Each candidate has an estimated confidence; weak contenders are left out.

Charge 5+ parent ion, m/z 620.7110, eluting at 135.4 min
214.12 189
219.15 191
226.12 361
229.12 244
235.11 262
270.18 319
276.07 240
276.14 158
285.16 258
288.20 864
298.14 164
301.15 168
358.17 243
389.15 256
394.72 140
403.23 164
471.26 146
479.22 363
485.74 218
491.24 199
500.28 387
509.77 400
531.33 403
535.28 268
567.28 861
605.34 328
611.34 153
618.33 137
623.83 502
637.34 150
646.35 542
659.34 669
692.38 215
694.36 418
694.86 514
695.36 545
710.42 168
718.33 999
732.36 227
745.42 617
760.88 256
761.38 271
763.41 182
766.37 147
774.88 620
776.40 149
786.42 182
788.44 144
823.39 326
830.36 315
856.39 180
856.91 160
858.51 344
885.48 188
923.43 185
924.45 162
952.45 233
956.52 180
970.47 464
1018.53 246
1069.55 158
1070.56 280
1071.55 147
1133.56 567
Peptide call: GK(+57.02)DIFVEAHHEDLYAAIDC(+57.02)LVDKLDR [tentative]; (+57.02)-GKDIFVEAHHEDLYAAIDC(+57.02)LVDKLDR [speculative]
The site of the modification is ambiguous.
Annotation for the leading candidate:
b2-NH3	226.12
int(DI)	229.12
int(YA)	235.11
int(DC(+57.02))	276.07
b5-NH3^2	301.15
b3	358.17
int(IDC(+57.02))	389.15
y3	403.23
b4	471.26
b12^3	479.22
y8^2	509.77
y4	531.33
y9^2	567.28
b5	618.33
y10^2	623.83
y5	646.35
y11^2	659.34
y12^2	694.86
y12^2 iso1	695.36
b12^2	718.33
y6	745.42
b13-NH3^2	766.37
b13^2	774.88
y13^2	776.40
b14^2	856.39
y7	858.51
y8	1018.53
y9	1133.56

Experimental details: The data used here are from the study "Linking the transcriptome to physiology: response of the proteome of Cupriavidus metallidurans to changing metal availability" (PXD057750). Sample: Cupriavidus metallidurans CH34. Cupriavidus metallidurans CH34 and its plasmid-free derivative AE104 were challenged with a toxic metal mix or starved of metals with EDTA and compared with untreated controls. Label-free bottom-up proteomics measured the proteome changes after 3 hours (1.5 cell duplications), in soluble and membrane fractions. The sample: medium: Tris-buffered mineral salt medium with sodium gluconate. Digestion was done with trypsin. Instrument = Orbitrap Exploris 480; fragmentation = HCD.